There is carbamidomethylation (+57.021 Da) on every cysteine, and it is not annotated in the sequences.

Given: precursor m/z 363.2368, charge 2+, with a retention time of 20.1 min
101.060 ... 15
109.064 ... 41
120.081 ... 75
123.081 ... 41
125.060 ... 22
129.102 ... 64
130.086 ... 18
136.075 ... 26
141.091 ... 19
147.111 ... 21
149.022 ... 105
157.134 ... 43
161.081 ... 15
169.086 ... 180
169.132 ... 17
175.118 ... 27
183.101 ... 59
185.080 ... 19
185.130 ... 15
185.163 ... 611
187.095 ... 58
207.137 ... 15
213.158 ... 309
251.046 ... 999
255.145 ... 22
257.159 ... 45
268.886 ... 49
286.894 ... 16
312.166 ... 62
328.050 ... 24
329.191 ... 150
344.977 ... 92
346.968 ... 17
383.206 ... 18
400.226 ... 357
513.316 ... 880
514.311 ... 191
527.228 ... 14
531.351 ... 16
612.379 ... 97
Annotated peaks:
175.118  y1
185.163  a2
213.158  b2
255.145  y2-NH3
257.159  y5++
312.166  y3-NH3
329.191  y3
383.206  y4-NH3
400.226  y4
513.316  y5
612.379  y6
Suggested sequence: LVIAGPR [near certain, 99%]
Calculated monoisotopic mass: 724.4596 Da | Precursor error: -0.7 ppm | Share of listed intensity explained: 53% | Cleavages seen: 5 of 6 | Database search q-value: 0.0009 | Organism: Bacillus subtilis | Precursor neutral mass: 724.459 Da

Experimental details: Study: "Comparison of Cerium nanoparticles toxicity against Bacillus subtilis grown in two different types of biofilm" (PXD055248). organism=Bacillus subtilis. The study compares the proteome of Bacillus subtilis grown in two biofilm modes, pellicle biofilm and swarming, and the bacterial response to cerium oxide and SiO2 nanoparticles at high and low concentrations in each mode. Shotgun proteomics was used to find differences linked to growth mode, such as sporulation, and to nanoparticle exposure, such as iron homeostasis. Conditions of this sample: strain: NCIB3610. Digestion enzyme: trypsin. Analysis was carried out on Q Exactive.